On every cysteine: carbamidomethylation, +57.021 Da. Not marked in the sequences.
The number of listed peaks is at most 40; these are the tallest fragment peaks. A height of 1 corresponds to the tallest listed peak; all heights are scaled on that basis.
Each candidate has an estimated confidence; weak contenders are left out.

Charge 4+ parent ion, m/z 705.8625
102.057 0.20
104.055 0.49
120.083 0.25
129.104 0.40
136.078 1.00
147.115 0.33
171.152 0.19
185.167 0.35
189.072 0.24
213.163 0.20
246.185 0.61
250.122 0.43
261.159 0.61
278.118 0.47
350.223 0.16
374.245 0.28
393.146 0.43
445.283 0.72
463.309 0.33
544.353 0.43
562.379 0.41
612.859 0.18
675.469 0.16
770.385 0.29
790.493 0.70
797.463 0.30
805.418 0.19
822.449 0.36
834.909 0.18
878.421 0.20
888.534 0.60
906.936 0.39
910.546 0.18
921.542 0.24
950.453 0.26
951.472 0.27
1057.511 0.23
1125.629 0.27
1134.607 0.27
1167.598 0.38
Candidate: VILHVIDMSGSEGRDPYEDYVAINK, probability 99%
Modified residues: none; Formula: C124H194N32O41S; Calculated monoisotopic mass: 2819.3800 Da; Precursor error: +14.5 ppm; Explained intensity: 66%; Cleavages seen: 18 of 24; Measured neutral mass: 2819.421 Da
Assignments: 147.115 -> y1+ | 261.159 -> y2+ | 374.245 -> y3+ | 445.283 -> y4+ | 544.353 -> y5+ | 822.449 -> y7+ | 770.385 -> y13++ | 834.909 -> y14++ | 878.421 -> y15++ | 906.936 -> y16++ | 950.453 -> y17++ | 213.163 -> b2+ | 463.309 -> b4+ | 562.379 -> b5+ | 675.469 -> b6+ | 790.493 -> b7+ | 921.542 -> b8+ | 805.418 -> b15++ | 1057.511 -> b19++ | 129.104 -> y1-H2O+ | 1134.607 -> b11-H2O+ | 185.167 -> a2+ | 350.223 -> int LHV | 102.057 -> Imm-E | 104.055 -> Imm-M | 136.078 -> Imm-Y

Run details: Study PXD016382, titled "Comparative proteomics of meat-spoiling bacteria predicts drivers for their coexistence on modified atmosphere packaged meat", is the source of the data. The proteins had been digested by trypsin. Instrument: Q Exactive HF-X; fragmentation: HCD.